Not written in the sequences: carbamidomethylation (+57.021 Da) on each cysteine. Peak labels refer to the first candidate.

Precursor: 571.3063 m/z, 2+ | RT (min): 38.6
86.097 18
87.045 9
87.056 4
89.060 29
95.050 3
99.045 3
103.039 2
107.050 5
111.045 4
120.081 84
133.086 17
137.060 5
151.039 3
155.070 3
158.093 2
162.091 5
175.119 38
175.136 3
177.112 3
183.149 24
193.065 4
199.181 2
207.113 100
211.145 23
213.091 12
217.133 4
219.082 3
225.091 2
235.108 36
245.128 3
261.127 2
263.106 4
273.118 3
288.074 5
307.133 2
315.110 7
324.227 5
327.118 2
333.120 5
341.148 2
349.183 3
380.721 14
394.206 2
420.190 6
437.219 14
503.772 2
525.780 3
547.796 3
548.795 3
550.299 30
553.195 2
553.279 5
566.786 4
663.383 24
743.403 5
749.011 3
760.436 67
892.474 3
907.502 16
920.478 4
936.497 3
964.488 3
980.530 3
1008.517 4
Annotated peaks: Imm-L/I (86.097), Imm-F (120.081), y1-NH3 (158.093), y1 (175.119), int(PL-CO) (183.149), a2 (207.113), int(PL) (211.145), int(FP-CO) (217.133), b2 (235.108), int(FP) (245.128), y2-NH3 (273.118), int(PLI) (324.227), y6(2+) (380.721), y3-NH3 (420.190), y3 (437.219), y4 (550.299), y5 (663.383), y6-NH3 (743.403), y6 (760.436), y7 (907.502)
Assignment: SFFPLIFDR (secure)
Elemental formula: C57H80N12O13; Theoretical neutral mass: 1140.5968 Da; Intensity explained: 72%; Protein match: Cullin-8 (RTT101, P47050); Precursor neutral mass: 1140.598 Da; Residues whose order the peaks leave open: S1-F2, F7-D8

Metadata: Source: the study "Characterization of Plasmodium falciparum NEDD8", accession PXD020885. The sample derives from Saccharomyces cerevisiae. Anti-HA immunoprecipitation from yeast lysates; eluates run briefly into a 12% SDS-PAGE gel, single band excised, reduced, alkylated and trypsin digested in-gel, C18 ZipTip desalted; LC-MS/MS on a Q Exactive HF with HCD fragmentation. Recorded for this sample: strain: BY4741; material: anti-HA immunoprecipitate of cell lysate; genotype: rub1 deletion expressing HA-tagged yeast Rub1; treatment: anti-HA immunoprecipitation; medium: YPD; extract: in-gel tryptic digest. The protein sample was treated with trypsin for digestion. Instrument: Q Exactive HF, HCD.